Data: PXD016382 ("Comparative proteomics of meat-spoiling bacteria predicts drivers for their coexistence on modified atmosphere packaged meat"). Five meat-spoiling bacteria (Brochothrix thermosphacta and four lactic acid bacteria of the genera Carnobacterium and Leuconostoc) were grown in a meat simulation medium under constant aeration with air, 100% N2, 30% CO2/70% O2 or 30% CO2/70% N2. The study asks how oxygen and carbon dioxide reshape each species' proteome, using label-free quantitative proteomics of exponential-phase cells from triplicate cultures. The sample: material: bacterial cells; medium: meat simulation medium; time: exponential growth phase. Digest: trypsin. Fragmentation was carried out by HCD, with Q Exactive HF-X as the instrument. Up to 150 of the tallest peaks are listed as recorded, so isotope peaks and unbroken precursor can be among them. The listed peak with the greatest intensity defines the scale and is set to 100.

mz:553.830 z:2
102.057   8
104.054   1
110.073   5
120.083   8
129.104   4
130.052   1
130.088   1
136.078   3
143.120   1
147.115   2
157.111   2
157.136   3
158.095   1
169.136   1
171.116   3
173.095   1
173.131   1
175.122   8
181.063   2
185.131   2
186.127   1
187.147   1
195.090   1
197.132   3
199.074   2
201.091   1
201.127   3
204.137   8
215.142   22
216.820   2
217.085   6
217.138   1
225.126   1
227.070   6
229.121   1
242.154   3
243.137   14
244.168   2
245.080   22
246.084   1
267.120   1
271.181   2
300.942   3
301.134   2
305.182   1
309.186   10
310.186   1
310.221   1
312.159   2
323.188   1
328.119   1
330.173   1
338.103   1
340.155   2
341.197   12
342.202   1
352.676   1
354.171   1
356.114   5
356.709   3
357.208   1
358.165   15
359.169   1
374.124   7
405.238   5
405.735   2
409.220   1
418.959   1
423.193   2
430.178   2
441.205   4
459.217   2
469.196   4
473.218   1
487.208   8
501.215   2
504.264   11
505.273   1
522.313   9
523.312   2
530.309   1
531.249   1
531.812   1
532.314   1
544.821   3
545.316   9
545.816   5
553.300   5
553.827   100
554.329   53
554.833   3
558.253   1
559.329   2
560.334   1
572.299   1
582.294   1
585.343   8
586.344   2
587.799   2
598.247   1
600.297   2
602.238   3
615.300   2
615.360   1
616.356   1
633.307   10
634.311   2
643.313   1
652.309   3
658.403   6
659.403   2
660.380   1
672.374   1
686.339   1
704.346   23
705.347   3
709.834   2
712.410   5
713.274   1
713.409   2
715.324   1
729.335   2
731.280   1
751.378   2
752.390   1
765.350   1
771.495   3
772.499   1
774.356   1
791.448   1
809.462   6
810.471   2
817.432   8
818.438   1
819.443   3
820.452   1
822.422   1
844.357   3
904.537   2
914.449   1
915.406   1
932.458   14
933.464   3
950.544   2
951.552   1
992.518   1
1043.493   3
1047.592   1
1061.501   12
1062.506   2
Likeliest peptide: RTLVDSFIR (prob. 90%)
Modifications: none; Molecular formula: C49H83N15O14; Calculated mass: 1105.6244 Da; Share of listed intensity explained: 34%; From protein: Arginine repressor (argR, A0A1D2LVQ4); Position in protein: 78-86; Measured neutral mass: 1105.645 Da; Order not fixed by the main ion series: T2-D5
What each peak is: 175.122 y1, 522.313 y4, 950.544 y8, 585.343 b5, 672.374 b6, 819.443 b7, 157.111 y1-H2O, 158.095 y1-NH3, 271.181 y2-NH3, 791.448 a7, 544.821 precursor-H2O++, 545.316 precursor-NH3++, 553.827 precursor++, 120.083 Imm-F, 523.312 y4 isotope, 545.816 precursor-NH3++ isotope, 554.329 precursor++ isotope, 554.833 precursor++ 2nd isotope, 586.344 b5 isotope, 820.452 b7 isotope, 951.552 y8 isotope
Likely also present: IEDELEDLAEYHGK, 3+, precursor 554.27. Ions: 147.115 y1, 204.137 y2, 243.137 b2, 341.197 y3, 358.165 b3, 487.208 b4, 504.264 y4, 600.297 b5, 633.307 y5, 704.346 y6, 817.432 y7, 932.458 y8, 1061.501 y9